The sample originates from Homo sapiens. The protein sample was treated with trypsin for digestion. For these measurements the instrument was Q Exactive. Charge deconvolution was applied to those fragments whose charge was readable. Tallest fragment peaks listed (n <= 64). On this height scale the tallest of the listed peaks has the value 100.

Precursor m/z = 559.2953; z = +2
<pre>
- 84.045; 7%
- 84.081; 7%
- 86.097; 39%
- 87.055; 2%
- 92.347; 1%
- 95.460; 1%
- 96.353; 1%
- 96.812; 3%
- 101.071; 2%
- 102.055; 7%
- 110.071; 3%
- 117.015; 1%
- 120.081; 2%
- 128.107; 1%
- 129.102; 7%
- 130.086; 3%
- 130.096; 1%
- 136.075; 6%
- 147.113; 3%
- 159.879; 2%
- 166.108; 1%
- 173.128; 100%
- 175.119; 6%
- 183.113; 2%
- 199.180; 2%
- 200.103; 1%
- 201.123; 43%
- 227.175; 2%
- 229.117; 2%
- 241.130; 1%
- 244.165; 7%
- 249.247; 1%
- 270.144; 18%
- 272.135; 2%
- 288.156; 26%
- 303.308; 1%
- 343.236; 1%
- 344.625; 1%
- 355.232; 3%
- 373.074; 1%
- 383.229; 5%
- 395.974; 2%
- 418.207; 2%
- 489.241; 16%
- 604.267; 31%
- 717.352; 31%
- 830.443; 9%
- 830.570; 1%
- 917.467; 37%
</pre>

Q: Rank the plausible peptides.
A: SLSLLDAENR 0.99

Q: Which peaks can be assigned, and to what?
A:
  84.05 imm. E-H2O
  86.10 imm. L/I
  87.06 imm. N
  102.06 imm. E
  173.13 a2
  175.12 y1
  183.11 b2-H2O
  199.18 int LL-CO
  201.12 b2
  227.18 int LL
  229.12 int LD
  270.14 b3-H2O
  272.14 y2-NH3
  288.16 b3
  383.23 b4-H2O
  418.21 y3
  489.24 y4
  604.27 y5
  717.35 y6
  830.44 y7
  917.47 y8

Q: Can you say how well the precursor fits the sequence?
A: The error is -1.3 ppm relative to the theoretical m/z of 559.2960.

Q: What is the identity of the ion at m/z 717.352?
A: m/z 717.352 = y6; the last 6 residues (LDAENR), charge 1+.

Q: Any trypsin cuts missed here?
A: No missed cleavages.